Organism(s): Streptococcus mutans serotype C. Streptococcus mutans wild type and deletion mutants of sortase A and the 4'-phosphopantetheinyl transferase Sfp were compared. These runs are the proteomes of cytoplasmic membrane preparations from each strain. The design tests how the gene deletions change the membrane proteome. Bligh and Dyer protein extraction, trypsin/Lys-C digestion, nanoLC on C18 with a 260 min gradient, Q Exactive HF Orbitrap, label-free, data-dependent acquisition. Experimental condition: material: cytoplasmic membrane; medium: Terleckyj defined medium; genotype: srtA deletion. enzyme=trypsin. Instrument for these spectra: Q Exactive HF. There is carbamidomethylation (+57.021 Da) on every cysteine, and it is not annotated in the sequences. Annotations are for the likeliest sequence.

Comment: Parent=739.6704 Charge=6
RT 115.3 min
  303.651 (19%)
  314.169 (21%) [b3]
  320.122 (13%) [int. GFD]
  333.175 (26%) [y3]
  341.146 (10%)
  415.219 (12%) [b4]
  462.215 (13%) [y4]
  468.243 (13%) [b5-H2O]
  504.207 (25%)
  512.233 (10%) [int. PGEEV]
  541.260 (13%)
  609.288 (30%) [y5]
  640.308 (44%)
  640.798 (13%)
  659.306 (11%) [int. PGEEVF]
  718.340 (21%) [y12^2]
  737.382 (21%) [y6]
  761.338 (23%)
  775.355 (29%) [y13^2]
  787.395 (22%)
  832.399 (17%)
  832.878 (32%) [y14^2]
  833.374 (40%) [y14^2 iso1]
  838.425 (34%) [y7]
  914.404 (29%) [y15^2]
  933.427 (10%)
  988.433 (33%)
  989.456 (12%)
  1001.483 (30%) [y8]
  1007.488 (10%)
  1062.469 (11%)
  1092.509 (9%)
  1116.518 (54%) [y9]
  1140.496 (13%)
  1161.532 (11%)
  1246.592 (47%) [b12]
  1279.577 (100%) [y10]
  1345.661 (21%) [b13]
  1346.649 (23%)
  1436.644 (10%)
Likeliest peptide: AIETAGYKPGEEVFLGFDCASSEFYDNGVYDYTKFEGEK
Match confidence: 0.90
PTMs: only the fixed ones
Molecular formula: C201H282N44O68S
Theoretical neutral mass: 4431.9682 Da
Precursor error: +2.4 ppm
Share of listed intensity explained: 65%
Backbone bonds with an ion: 16 of 38
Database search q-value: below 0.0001
Order taken from the database: A1-E3, A5-E12, F14-F24, G28-V29, G37-K39